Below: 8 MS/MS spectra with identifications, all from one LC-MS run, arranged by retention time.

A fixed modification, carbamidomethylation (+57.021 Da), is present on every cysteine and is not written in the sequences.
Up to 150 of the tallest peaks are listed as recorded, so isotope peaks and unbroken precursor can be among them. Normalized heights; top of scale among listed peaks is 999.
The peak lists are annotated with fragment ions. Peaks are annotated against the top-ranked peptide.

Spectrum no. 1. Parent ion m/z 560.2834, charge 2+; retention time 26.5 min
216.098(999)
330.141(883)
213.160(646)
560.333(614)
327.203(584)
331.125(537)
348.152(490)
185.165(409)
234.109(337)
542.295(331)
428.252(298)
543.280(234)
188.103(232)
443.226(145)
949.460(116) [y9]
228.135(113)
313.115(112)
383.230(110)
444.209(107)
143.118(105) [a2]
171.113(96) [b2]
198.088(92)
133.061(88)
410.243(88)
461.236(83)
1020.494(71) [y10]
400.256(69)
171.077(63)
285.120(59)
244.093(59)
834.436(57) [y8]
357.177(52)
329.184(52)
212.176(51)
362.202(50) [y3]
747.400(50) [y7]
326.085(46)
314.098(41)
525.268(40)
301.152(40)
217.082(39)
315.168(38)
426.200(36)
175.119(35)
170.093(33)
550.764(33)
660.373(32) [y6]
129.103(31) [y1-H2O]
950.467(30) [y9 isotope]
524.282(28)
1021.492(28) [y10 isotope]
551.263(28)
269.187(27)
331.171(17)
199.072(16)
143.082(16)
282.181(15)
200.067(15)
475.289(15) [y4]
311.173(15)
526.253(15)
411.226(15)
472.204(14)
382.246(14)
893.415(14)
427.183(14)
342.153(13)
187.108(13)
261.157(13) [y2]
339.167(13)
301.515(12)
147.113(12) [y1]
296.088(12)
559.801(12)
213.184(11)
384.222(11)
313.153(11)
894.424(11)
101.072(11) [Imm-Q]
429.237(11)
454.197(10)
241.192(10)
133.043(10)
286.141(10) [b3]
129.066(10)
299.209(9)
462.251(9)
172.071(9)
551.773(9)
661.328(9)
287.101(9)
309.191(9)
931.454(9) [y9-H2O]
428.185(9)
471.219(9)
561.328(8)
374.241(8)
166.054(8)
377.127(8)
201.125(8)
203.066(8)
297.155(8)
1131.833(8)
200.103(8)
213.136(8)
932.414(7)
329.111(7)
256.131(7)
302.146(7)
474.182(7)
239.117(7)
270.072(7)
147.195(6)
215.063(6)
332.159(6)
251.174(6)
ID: VADSSGQITNK
Assignment confidence: 90%
Runners-up: -
Formula: C45H78N14O19
Precursor error: -4.0 ppm

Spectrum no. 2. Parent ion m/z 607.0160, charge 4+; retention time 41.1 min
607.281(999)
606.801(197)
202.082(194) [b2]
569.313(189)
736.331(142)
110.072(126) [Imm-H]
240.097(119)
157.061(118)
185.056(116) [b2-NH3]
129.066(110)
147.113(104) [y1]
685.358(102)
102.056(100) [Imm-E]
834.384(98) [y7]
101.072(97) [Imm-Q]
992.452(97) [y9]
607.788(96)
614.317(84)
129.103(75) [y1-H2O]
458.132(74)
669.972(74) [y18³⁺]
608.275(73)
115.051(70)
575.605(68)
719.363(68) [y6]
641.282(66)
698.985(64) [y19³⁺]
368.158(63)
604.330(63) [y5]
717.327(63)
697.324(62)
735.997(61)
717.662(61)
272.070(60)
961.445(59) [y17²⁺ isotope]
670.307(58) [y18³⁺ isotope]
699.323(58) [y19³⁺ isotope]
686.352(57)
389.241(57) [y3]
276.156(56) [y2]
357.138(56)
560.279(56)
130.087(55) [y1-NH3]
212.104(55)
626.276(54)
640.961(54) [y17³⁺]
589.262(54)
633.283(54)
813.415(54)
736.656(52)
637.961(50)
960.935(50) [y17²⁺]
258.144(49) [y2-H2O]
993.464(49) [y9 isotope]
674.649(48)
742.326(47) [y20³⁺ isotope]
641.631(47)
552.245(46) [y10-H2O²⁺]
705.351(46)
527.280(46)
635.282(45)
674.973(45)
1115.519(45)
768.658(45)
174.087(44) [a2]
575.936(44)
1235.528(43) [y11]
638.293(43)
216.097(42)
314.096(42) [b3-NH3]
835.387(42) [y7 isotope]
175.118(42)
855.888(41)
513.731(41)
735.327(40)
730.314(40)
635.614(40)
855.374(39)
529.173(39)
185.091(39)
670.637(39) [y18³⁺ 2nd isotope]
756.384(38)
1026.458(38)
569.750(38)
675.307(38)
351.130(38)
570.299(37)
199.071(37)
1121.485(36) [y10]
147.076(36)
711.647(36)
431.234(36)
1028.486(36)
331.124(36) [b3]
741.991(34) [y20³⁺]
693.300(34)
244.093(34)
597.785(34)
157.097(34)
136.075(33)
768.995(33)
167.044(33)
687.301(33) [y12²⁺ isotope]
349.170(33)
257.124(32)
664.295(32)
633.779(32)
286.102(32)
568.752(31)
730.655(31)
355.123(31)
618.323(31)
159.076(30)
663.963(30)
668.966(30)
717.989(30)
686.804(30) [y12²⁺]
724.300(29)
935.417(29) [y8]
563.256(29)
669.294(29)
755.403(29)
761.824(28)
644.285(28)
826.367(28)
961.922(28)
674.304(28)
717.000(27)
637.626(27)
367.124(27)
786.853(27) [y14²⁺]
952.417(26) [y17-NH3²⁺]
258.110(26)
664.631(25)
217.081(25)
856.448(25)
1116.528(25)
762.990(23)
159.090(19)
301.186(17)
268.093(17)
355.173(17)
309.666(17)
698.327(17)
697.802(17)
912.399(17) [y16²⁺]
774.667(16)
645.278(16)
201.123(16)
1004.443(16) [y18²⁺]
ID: SNESSPNHSLHNEGTDDSQLEK
Assignment confidence: 99%
Runners-up: -
Formula: C96H149N31O43
Precursor error: -3.2 ppm

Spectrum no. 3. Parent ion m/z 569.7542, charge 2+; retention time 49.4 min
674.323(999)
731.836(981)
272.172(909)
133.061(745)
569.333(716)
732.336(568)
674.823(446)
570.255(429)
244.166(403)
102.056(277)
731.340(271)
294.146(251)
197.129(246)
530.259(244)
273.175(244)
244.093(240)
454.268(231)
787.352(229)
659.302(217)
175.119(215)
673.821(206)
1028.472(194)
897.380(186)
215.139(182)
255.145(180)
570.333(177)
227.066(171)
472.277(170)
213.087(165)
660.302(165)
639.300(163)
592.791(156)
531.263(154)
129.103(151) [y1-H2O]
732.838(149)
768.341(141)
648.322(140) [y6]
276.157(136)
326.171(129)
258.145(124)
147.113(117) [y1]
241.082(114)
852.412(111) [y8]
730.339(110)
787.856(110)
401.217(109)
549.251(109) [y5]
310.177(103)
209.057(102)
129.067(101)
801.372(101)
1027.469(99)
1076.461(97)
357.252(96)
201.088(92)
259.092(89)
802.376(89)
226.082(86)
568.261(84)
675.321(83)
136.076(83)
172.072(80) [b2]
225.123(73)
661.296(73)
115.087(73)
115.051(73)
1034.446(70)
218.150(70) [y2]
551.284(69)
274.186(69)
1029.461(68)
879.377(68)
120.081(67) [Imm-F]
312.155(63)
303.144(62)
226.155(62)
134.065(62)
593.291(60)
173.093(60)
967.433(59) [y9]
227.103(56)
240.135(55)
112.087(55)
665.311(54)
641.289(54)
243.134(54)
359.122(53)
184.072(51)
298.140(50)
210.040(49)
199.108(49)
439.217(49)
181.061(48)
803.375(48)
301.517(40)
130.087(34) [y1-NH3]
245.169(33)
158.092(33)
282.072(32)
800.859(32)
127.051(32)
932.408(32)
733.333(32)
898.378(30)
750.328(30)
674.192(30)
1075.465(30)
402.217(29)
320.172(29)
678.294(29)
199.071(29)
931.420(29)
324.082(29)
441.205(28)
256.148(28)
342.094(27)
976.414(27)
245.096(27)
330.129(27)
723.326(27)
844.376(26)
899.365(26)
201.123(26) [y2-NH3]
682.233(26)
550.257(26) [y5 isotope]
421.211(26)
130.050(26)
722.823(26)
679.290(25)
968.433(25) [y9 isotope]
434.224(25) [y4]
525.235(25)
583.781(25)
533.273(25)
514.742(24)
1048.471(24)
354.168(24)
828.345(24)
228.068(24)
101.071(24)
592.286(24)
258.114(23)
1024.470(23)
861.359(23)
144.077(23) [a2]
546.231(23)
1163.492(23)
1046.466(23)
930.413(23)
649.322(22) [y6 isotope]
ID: NGDGFVDTDAK
Assignment confidence: 90%
Runners-up: -
Formula: C47H71N13O20
Precursor error: +0.0 ppm

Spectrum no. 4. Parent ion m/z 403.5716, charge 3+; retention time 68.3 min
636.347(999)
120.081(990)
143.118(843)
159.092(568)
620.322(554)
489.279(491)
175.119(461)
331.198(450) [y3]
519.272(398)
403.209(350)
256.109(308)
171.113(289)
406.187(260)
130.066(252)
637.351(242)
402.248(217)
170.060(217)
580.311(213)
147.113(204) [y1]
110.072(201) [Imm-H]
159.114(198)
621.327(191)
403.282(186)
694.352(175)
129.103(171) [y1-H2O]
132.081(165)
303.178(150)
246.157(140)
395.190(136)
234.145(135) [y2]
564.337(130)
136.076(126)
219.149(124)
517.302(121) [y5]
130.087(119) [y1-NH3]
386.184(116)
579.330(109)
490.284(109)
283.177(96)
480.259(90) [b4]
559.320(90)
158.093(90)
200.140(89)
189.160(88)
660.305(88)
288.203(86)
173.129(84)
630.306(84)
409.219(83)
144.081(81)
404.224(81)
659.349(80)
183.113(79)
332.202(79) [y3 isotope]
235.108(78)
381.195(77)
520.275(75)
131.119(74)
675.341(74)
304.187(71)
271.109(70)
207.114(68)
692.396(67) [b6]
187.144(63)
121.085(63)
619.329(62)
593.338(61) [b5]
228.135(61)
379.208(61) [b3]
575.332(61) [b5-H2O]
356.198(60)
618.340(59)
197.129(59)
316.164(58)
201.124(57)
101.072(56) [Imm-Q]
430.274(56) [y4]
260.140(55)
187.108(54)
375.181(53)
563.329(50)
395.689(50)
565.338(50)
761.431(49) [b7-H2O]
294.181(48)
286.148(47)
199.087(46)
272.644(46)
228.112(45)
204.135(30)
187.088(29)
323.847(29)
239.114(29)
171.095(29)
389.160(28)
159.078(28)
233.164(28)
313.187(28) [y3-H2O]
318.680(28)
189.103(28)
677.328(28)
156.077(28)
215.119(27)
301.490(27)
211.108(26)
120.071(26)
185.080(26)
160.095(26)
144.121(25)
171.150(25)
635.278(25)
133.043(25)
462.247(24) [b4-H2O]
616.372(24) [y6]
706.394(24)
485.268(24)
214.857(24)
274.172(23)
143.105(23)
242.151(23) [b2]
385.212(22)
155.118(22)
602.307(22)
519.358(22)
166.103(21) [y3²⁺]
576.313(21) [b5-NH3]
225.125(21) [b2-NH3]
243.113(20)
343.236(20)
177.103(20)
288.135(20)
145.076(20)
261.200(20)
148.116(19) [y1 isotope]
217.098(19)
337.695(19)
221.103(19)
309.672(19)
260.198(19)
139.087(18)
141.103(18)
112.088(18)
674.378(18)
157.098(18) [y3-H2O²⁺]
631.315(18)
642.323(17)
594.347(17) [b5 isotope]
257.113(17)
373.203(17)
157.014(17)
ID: LQHTLVSVPSK
Assignment confidence: 90%
Runners-up: -
Formula: C54H93N15O16
Precursor error: +0.4 ppm

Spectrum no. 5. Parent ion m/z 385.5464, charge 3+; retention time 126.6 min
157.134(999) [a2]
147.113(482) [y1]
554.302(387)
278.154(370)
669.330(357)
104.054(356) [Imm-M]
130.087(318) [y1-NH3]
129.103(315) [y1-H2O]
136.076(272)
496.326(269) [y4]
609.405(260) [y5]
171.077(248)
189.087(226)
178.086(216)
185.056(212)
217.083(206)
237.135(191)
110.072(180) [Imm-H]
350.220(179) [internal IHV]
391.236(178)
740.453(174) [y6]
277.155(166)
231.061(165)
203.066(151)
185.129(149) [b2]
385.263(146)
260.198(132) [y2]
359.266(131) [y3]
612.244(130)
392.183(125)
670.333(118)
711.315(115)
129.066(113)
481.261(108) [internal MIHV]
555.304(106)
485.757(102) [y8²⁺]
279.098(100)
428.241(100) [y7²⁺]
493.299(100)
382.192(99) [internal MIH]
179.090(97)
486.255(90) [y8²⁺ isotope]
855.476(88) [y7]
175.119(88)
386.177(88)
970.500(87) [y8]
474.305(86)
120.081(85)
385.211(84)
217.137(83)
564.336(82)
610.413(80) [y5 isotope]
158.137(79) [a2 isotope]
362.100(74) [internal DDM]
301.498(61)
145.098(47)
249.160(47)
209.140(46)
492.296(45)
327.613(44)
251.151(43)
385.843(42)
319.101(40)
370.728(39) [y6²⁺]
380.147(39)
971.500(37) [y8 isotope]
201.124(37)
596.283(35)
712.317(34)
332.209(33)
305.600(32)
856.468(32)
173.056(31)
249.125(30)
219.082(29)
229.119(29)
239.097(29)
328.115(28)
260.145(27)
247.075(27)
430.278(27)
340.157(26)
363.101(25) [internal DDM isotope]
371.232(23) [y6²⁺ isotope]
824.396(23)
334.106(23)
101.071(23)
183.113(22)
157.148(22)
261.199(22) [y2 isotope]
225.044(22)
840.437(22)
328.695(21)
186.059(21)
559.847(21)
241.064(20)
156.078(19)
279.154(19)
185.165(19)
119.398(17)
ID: ALDDMIHVLK
Assignment confidence: 99%
Runners-up: -
Formula: C51H87N13O15S
Precursor error: +0.7 ppm

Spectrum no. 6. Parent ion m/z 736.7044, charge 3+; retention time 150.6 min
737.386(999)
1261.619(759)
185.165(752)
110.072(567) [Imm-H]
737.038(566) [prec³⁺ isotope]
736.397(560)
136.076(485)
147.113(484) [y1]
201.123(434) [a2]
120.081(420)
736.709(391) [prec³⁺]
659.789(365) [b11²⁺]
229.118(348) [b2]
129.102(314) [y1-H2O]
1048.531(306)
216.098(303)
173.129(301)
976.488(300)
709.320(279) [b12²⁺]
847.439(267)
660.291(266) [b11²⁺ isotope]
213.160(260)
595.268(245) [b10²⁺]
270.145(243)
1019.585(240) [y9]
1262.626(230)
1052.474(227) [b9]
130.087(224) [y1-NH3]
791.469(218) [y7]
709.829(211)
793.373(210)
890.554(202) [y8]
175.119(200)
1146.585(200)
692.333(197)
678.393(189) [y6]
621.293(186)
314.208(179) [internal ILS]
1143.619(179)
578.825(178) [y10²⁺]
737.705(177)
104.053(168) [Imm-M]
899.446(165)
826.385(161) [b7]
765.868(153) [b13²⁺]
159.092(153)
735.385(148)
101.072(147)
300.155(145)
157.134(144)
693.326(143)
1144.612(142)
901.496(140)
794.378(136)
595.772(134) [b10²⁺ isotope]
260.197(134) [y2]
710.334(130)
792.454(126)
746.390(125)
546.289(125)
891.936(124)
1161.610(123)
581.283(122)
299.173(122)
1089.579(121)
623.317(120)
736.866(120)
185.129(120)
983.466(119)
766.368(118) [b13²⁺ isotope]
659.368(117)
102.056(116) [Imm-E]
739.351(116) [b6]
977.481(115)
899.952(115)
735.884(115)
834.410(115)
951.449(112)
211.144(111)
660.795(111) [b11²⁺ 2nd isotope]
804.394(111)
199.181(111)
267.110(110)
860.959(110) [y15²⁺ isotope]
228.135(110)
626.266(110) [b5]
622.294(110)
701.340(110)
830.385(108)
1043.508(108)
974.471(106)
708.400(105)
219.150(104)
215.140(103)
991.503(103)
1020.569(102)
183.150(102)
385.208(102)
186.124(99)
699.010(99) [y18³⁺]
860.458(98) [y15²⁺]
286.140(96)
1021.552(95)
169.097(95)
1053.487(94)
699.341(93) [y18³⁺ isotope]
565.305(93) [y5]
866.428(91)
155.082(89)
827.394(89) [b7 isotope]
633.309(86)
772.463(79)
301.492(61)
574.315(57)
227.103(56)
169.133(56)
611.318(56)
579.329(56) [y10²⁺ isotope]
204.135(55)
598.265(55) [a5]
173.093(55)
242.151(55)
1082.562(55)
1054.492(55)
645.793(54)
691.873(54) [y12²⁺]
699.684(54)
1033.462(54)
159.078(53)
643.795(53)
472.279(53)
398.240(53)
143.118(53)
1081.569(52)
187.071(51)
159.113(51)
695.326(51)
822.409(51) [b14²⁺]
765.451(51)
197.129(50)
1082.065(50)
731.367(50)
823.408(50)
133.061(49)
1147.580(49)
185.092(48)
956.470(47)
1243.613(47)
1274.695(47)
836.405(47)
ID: IDMEHLSPEHEVILSSMIK
Assignment confidence: 99%
Runners-up: -
Formula: C96H158N24O31S2
Precursor error: -2.4 ppm

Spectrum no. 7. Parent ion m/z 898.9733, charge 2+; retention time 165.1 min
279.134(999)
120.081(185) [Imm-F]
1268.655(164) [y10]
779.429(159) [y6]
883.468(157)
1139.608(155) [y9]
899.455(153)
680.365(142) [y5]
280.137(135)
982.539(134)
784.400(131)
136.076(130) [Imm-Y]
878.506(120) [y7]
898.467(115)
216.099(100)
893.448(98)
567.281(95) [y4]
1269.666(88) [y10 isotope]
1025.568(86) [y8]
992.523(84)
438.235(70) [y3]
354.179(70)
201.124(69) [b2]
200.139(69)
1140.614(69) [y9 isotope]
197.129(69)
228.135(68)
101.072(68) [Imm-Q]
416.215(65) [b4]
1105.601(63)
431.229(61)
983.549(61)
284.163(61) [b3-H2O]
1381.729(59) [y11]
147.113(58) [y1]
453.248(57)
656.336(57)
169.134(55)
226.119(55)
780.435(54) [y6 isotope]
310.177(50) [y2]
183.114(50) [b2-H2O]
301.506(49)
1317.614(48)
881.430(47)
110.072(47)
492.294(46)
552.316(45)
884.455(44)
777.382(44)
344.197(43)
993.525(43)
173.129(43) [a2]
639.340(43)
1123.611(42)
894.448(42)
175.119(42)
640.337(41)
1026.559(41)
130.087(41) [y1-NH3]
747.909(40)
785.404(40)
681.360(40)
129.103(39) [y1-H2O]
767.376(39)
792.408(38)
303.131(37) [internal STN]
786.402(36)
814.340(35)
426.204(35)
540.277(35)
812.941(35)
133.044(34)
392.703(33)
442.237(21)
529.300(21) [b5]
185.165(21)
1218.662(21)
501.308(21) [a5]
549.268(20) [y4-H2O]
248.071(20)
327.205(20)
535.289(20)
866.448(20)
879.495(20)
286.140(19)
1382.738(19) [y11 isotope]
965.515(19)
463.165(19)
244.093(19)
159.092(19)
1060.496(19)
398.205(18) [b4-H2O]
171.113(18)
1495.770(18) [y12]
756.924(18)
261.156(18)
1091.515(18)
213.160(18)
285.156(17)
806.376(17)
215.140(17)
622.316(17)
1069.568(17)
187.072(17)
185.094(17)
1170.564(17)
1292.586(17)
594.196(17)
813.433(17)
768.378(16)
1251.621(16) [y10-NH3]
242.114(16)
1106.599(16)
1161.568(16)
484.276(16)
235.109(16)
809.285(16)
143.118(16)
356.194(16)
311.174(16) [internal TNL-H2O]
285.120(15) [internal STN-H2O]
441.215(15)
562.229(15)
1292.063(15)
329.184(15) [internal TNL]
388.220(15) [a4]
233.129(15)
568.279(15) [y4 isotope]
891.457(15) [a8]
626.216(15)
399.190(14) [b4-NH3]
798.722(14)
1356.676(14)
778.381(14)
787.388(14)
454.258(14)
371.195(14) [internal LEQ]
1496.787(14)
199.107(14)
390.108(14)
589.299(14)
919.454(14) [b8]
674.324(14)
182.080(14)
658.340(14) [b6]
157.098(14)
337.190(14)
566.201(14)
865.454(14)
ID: ISTNLENFVVLEQYK
Assignment confidence: 99%
Runners-up: -
Formula: C82H129N19O26
Precursor error: -2.0 ppm

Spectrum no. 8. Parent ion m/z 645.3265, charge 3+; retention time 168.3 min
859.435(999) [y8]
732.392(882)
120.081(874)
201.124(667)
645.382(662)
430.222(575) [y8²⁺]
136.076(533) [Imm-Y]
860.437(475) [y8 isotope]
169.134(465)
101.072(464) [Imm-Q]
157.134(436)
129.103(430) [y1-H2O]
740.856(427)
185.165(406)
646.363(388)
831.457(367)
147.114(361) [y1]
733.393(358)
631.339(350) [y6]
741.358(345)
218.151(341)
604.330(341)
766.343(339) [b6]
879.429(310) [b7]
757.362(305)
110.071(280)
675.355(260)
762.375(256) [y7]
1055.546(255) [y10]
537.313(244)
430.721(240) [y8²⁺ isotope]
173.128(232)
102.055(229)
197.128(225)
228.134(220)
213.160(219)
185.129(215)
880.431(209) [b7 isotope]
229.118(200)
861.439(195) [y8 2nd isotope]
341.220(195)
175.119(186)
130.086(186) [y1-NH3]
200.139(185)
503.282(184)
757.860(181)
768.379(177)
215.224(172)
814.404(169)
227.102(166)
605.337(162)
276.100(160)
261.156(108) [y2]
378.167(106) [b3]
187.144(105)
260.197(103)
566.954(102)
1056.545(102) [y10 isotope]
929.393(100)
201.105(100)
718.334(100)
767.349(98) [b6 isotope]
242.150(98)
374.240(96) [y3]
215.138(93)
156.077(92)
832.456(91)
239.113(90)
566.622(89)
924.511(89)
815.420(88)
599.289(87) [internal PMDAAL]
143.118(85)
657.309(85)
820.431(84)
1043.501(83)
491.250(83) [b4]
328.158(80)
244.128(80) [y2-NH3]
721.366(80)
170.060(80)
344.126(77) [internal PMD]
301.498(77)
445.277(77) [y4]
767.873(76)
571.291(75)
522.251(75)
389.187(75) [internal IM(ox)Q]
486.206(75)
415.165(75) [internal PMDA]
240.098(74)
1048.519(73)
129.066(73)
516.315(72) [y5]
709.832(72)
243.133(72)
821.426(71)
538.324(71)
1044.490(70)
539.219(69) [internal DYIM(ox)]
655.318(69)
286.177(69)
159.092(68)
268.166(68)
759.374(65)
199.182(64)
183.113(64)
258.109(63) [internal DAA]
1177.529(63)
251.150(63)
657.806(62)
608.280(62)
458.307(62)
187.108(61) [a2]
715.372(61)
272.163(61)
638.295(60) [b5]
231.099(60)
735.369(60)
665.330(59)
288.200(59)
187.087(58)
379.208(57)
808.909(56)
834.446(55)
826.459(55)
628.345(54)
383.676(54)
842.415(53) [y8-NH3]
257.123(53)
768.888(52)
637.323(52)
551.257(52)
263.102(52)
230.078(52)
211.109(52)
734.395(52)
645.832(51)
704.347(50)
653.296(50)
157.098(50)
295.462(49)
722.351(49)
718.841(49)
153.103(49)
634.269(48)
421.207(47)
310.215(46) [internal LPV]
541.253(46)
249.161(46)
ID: VDYIM(ox)QLPVPMDAALNK
Assignment confidence: 90%
Runners-up: -
Formula: C86H140N20O26S2
Precursor error: -5.8 ppm
Looks chimeric with: VLQQETDIDNIHQLVVGATENIK (4+), giving b2 213.16, y2 260.20, b3 341.22, y4 503.28, y5 604.33, y7 732.39, y8 831.46

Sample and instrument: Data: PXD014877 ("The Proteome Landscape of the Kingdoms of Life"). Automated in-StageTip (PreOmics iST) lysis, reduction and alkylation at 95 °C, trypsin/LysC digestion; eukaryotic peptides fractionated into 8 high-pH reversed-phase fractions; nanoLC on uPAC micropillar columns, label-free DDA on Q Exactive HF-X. The sample: organism: Gallus gallus; fraction: high-pH fraction 7. The protease here was trypsin. The method of fragmentation was HCD.